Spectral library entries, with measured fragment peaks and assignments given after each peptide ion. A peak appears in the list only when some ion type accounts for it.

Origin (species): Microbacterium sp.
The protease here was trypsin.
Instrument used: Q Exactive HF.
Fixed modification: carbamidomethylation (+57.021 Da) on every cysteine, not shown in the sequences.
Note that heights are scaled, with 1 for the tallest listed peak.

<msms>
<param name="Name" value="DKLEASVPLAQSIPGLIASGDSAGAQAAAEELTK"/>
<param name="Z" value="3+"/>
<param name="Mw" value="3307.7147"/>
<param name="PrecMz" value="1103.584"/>
<mzs>248.161 268.165 282.182 339.204 361.245 381.250 410.240 452.287 490.288 497.272 539.320 610.357 619.326 644.331 690.373 725.384 743.395 761.407 832.442 943.477 953.535 960.500 979.004 1024.563 1031.542 1088.561 1159.603 1221.659 1246.626 1334.726 1352.746 1361.658 1418.673 1505.715 1559.721 1576.754 1689.825 1957.006</mzs>
<intensities>0.25 0.81 0.15 0.13 0.22 0.28 0.41 0.32 0.40 0.24 0.08 0.36 0.14 0.11 0.42 0.40 0.78 0.36 0.49 0.13 0.13 0.30 0.08 0.12 0.23 1.00 0.42 0.25 0.53 0.48 0.97 0.11 0.50 0.68 0.08 0.87 0.36 0.76</intensities>
<ion>"y2" "internal IPG" "internal PLA" "b3-H2O" "y3" "internal VPLA" "internal PLAQ" "internal PGLIA" "y4" "internal PLAQS" "internal PGLIAS" "internal PLAQSI" "y5" "b6" "y6" "b7-H2O" "b7" "y7" "y8" "y9-NH3" "b9" "y9" "y21++" "b10" "y10" "y11" "y12" "b12-H2O" "y13" "b13-H2O" "b13" "y14" "y15" "y16" "y17-NH3" "y17" "y18" "y21"</ion>
</msms>
P(correct): 0.99

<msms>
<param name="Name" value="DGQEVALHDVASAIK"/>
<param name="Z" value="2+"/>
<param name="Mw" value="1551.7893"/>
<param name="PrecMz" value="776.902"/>
<mzs>129.102 130.087 147.112 173.055 260.197 301.113 430.155 703.398 840.456 953.537 1024.579 1123.657</mzs>
<intensities>0.57 0.59 0.87 0.16 0.25 0.55 0.56 0.48 0.75 0.47 1.00 0.17</intensities>
<ion>"y1-H2O" "y1-NH3" "y1" "b2" "y2" "b3" "b4" "y7" "y8" "y9" "y10" "y11"</ion>
</msms>
P(correct): 0.99

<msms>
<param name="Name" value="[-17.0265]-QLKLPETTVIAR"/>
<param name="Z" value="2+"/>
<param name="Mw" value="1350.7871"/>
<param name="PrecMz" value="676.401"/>
<mzs>175.119 242.185 353.218 359.242 438.307 448.292 466.303 559.354 660.410 789.446 868.482 886.500 999.584</mzs>
<intensities>0.07 0.01 0.06 0.01 0.09 0.15 0.38 0.01 0.05 0.04 0.01 1.00 0.09</intensities>
<ion>"y1" "internal LK" "b3" "y3" "a4" "b4-H2O" "b4" "y5" "y6" "y7" "y8-H2O" "y8" "y9"</ion>
</msms>
P(correct): 0.99